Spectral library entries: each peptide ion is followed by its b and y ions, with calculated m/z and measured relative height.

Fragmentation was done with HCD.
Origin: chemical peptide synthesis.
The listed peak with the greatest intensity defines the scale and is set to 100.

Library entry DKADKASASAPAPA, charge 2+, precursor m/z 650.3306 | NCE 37
187.11	100	y2
244.13	2	b2
258.14	3	y3
315.17	3	b3
355.20	4	y4
426.23	1	y5
430.19	3	b4
437.72	1	b9 2+
473.24	2	b10 2+
521.76	1	b11 2+
558.29	3	b5
584.30	1	y7
629.33	3	b6
716.36	2	b7
787.39	3	b8
874.43	3	b9
945.46	10	b10
1042.52	2	b11
1113.55	8	b12

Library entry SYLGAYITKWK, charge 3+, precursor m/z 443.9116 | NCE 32
147.11	28	y1
251.10	58	b2
333.19	60	y2
338.21	5	y5 2+
419.74	36	y6 2+
455.26	15	y7 2+
461.29	25	y3
483.77	47	y8 2+
492.25	2	b5
540.32	38	y9 2+
562.33	100	y4
675.42	79	y5
838.48	46	y6
909.52	19	y7
966.54	51	y8

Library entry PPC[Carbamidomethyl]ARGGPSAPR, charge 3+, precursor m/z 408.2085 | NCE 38
175.12	13	y1
195.11	1	b2
264.15	2	y5 2+
272.17	9	y2
291.64	1	b5 2+
343.21	4	y3
348.67	1	b7 2+
355.14	1	b3
399.22	2	y8 2+
430.24	7	y4
434.74	15	y9 2+
440.71	1	b9 2+
476.23	1	b10 2+
514.76	51	y10 2+
527.29	8	y5
563.28	100	y11 2+
584.32	5	y6
641.34	21	y7
696.32	1	b7
868.47	1	y9
951.45	2	b10

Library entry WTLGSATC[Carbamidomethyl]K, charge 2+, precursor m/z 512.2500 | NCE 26
147.11	5	y1
288.13	34	b2
307.14	9	y2
368.69	4	y7 2+
408.19	9	y3
458.24	1	b4
479.23	10	y4
566.26	8	y5
623.28	57	y6
736.37	100	y7
837.41	39	y8
877.39	1	b8

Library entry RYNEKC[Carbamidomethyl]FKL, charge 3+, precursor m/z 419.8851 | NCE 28
132.10	61	y1
260.20	33	y2
284.15	8	y4 2+
320.17	20	b2
346.18	6	b5 2+
348.20	7	y5 2+
407.27	15	y3
426.20	58	b6 2+
434.21	67	b3
499.73	54	b7 2+
551.27	4	y8 2+
563.26	86	b4
563.78	100	b8 2+
567.30	57	y4
691.35	59	b5
695.39	14	y5
824.43	3	y6
851.38	17	b6
998.45	22	b7